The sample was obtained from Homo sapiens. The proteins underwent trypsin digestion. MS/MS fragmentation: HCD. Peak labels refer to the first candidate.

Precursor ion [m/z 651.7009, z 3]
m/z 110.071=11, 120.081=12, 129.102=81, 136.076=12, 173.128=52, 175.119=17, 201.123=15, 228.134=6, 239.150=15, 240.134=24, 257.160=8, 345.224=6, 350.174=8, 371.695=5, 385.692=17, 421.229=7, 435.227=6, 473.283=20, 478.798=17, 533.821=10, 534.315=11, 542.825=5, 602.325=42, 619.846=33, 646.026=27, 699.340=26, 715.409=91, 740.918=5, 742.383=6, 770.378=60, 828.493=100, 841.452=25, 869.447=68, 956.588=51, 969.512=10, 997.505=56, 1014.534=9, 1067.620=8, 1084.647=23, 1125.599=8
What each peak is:
175.119,y1
228.134,internal-VQ
257.160,internal-QK
345.224,y3
350.174,b7++
385.692,b8++
435.227,b9++
473.283,y4
478.798,y8++
533.821,y9-H2O++
534.315,y9-NH3++
542.825,y9++
602.325,y5
619.846,b12++
646.026,p-NH3+++
699.340,b7
715.409,y6
742.383,a8
770.378,b8
828.493,y7
841.452,a9
869.447,b9
956.588,y8
969.512,a10
997.505,b10
1067.620,y9-NH3
1084.647,y9
1125.599,b11
Rank 1: ASGRTPEAVQKLLEQGLR
Reliability: firm, 99%
PTMs: none
Molecular formula: C83H145N27O27
Backbone bonds with an ion: 10 of 17
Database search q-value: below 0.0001
Protein match: Fatty acid synthase (FASN, P49327)
Precursor neutral mass: 1952.081 Da